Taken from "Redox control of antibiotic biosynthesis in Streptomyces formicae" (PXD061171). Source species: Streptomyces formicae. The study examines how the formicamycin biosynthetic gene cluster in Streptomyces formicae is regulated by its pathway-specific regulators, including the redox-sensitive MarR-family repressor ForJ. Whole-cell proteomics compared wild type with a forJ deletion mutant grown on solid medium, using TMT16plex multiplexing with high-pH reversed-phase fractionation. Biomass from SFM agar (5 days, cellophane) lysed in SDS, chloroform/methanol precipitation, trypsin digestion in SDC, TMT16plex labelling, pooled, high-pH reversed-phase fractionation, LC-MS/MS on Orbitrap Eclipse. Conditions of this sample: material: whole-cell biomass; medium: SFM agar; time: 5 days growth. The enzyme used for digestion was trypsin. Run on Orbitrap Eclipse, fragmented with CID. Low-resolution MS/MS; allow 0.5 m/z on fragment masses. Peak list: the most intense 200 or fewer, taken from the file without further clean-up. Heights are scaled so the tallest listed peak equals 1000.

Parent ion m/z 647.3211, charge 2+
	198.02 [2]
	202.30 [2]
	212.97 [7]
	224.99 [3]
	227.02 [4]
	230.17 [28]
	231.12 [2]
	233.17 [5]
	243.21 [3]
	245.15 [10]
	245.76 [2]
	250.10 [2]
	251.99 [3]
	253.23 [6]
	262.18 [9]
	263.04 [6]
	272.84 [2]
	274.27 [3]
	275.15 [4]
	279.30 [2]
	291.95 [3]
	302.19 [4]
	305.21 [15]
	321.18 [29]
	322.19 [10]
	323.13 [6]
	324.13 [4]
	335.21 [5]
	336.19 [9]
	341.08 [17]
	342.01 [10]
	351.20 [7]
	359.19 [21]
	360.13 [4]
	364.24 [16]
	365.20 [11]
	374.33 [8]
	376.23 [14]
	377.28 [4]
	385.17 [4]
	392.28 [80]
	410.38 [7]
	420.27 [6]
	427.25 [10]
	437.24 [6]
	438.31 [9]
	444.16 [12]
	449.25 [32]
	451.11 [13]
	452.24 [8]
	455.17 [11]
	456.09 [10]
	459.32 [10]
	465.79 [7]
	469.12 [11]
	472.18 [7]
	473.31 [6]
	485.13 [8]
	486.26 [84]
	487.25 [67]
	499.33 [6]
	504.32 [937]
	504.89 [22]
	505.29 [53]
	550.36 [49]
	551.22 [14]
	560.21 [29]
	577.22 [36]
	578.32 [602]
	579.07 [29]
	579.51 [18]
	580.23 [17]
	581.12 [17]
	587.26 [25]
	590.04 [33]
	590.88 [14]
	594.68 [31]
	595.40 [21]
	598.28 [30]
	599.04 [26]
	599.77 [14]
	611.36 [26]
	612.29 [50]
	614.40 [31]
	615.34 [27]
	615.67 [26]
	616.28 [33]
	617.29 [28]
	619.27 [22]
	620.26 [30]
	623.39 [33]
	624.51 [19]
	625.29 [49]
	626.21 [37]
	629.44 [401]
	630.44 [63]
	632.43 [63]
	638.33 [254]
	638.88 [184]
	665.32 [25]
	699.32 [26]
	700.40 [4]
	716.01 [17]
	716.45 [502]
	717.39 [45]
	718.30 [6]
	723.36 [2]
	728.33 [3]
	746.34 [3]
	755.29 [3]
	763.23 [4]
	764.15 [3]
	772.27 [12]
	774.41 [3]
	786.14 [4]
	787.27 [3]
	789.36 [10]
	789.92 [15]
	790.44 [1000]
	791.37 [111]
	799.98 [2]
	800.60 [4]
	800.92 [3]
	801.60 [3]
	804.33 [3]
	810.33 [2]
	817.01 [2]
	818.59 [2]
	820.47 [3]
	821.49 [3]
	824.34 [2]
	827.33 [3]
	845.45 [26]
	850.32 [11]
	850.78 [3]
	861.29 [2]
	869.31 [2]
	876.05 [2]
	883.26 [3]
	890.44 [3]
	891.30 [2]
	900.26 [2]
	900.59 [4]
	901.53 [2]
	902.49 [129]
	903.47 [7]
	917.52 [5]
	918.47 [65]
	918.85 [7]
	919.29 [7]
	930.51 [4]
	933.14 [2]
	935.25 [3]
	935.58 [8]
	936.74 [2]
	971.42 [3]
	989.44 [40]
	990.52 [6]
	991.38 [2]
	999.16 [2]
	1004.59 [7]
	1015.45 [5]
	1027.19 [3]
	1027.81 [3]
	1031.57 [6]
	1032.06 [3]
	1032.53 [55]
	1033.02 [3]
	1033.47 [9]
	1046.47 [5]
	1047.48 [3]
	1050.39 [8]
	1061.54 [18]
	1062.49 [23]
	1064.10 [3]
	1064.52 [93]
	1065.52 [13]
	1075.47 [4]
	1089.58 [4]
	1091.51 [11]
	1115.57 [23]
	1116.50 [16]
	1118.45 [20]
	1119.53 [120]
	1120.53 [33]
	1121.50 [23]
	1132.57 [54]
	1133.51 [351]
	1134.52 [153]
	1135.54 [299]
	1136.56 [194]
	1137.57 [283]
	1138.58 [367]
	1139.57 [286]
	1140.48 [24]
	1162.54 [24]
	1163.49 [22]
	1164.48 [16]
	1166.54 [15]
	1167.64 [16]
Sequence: (+304.21)-SGEPDQNSR
Confidence in the match: 0.99
Modified residues: a TMTpro tag on the N-terminus | Chemical formula: C45[13C]7H85N15[15N]2O21 | Intensity explained: 47% | Bonds covered: 8 of 8 | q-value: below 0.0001 | From protein: 3-oxoacyl-[acyl-carrier protein] reductase (KY5_3756, A0A291QBC6) | Position in protein: 2-10 | Taxon: Streptomyces formicae | Observed mass: 1292.628 Da
Matched peaks:
* 392.28 = b1
* 449.25 = b2
* 486.26 = y4-H2O
* 504.32 = y4
* 550.36 = a3
* 578.32 = b3
* 619.27 = y5
* 638.33 = precursor-H2O^2+
* 699.32 = y6-NH3
* 700.40 = y6-NH3 M+1
* 716.45 = y6
* 717.39 = y6 M+1
* 790.44 = b5
* 791.37 = b5 M+1
* 845.45 = y7
* 902.49 = y8
* 903.47 = y8 M+1
* 918.47 = b6
* 1032.53 = b7
* 1119.53 = b8
* 1120.53 = b8 M+1